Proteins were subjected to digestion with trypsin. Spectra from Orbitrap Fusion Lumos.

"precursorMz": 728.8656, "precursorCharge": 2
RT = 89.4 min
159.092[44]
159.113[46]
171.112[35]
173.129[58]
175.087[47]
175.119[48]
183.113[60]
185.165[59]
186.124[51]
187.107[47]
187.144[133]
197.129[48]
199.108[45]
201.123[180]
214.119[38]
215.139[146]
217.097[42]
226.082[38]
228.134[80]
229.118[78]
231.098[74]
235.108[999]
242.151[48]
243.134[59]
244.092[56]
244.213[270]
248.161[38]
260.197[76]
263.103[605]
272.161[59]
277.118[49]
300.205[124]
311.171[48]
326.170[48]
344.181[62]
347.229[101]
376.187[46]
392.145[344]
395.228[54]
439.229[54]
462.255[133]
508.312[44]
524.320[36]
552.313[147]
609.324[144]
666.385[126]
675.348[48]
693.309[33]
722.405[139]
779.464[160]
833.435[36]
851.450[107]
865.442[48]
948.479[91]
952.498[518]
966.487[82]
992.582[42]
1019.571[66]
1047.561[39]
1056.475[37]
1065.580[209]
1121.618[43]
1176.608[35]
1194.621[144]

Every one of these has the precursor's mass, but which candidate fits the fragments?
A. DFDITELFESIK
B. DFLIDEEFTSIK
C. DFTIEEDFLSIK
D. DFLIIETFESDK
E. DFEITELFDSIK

Best fit: E
How many b and y ions match? 4 for A, 5 for B, 6 for C, 3 for D and 11 for E.

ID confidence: 99%
Marked peaks: internal-SI-CO (173.129) | internal-SI-H2O (183.113) | internal-SI (201.123) | internal-TE (231.098) | a2 (235.108) | internal-EI (243.134) | y2 (260.197) | b2 (263.103) | internal-FE (277.118) | internal-EIT-H2O (326.170) | internal-EIT (344.181) | y3 (347.229) | internal-LFD (376.187) | b3 (392.145) | y4 (462.255) | y5 (609.324) | y6 (722.405) | y7-H2O (833.435) | y7 (851.450) | y8 (952.498) | y9 (1065.580) | y10-H2O (1176.608) | y10 (1194.621)
Looks chimeric with: TISHLPTDTVENVISALFTK, charge 3, m/z 729.40; its peaks: b2 (215.139) | y2 (248.161) | y3 (395.228) | b4 (439.229) | y4 (508.312) | b5 (552.313) | y6 (666.385) | y7 (779.464) | b8 (865.442) | b9 (966.487) | y9 (992.582) | y10 (1121.618)